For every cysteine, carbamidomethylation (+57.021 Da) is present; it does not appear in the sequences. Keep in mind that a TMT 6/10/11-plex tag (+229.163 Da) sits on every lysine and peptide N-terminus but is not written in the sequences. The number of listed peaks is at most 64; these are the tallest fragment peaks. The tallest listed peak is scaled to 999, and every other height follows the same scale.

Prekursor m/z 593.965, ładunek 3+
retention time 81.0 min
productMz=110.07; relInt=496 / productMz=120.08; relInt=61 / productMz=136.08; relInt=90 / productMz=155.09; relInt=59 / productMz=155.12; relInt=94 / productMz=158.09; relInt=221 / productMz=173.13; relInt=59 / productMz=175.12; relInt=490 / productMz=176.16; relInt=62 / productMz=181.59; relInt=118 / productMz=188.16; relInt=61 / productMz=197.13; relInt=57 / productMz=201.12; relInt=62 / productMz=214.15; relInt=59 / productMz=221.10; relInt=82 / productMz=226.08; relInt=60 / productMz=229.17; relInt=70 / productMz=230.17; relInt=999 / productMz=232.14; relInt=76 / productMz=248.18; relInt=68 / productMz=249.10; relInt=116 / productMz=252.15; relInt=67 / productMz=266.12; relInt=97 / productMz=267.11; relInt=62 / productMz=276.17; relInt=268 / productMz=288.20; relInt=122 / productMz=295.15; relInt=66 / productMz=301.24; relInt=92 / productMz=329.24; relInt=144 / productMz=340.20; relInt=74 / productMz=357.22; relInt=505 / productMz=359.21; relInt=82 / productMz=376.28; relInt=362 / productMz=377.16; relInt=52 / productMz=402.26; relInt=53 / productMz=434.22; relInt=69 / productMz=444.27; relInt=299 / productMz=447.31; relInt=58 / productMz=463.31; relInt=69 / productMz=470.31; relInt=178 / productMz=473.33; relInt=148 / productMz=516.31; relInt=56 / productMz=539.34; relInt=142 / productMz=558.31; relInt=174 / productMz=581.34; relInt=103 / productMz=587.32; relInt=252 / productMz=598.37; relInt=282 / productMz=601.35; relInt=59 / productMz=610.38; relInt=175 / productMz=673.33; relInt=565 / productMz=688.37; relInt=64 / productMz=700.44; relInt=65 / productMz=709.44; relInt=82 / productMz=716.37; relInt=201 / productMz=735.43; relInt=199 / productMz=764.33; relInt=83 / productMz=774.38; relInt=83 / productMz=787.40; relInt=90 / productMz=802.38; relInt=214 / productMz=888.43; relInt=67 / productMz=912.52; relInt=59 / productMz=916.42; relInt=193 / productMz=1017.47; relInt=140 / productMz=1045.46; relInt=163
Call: VDNDENEHQLS[Dehydrated]LR (confidence 90%)
Modifications: dehydration on S11
Chemical formula: C71[13C]4H119N22[15N]O27
Monoisotopic mass: 1778.8750 Da
Precursor neutral mass: 1778.873 Da
Stretches of unproven order: none
Peak identities: intact tag (230.17) | b4 (673.33) | y3 (357.22) | imm H (110.07) | y1 (175.12) | b2 (444.27) | y5 (598.37) | y1-NH3 (158.09) | b5 (802.38) | y6 (735.43) | b6 (916.42) | y4 (470.31) | b3 (558.31) | b7 (1045.46) | b1 (329.24) | a7 (1017.47) | y2 (288.20) | EH-H2O internal (249.10) | y5-NH3 (581.34) | HQ internal (266.12) | a1 (301.24) | a5 (774.38) | y6-H2O(2+) (359.21) | y3-NH3 (340.20) | a6 (888.43) | EH internal (267.11)

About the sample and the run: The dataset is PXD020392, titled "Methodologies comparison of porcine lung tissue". The biological source of the sample is Sus scrofa domesticus. The protease here was trypsin. The instrument in this experiment was Orbitrap Fusion Lumos; ions were fragmented by HCD.